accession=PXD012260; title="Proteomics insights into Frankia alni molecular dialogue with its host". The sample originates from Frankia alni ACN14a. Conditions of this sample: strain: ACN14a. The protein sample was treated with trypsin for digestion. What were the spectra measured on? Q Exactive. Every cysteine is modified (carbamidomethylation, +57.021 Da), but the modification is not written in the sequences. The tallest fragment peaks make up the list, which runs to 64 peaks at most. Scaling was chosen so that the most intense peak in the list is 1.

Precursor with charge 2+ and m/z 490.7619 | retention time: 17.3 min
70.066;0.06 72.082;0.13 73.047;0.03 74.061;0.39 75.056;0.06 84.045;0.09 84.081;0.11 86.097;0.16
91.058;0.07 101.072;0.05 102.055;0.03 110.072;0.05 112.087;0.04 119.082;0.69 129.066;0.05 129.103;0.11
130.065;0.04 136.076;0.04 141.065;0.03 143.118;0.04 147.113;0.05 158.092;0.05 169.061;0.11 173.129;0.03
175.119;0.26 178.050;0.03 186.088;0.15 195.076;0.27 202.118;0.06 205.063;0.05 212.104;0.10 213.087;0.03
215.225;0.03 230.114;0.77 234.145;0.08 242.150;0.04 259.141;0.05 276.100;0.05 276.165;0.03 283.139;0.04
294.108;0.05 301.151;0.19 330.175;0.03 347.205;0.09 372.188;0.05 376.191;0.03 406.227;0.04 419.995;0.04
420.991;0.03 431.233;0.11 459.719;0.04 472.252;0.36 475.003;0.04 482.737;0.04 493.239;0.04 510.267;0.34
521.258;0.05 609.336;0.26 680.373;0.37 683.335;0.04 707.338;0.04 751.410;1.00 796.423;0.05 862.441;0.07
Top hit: TQAAVYATR
Assignment confidence: 0.99
Modified residues: none
Elemental formula: C42H69N13O14
Precursor error: +0.6 ppm
Intensity explained: 59%
Cleavages seen: 7 of 8
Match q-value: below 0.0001
Source protein: Two-component system response regulator (FRAAL3783, Q0RJ86)
Position in protein: 200-208
Residues whose order the peaks leave open: T1-Q2
Annotated peaks:
72.08,imm. V
74.06,a1
84.05,imm. Q-NH3
101.07,imm. Q
112.09,imm. R-NH3
136.08,imm. Y
158.09,y1-NH3
175.12,y1
202.12,a2
212.10,b2-H2O
213.09,b2-NH3
230.11,b2
242.15,int(AAV)
259.14,y2-NH3
276.17,y2
283.14,b3-H2O
301.15,b3
330.18,y3-NH3
347.21,y3
372.19,b4
431.23,y8-H2O^2
493.24,y4-NH3
510.27,y4
609.34,y5
680.37,y6
751.41,y7
862.44,y8-NH3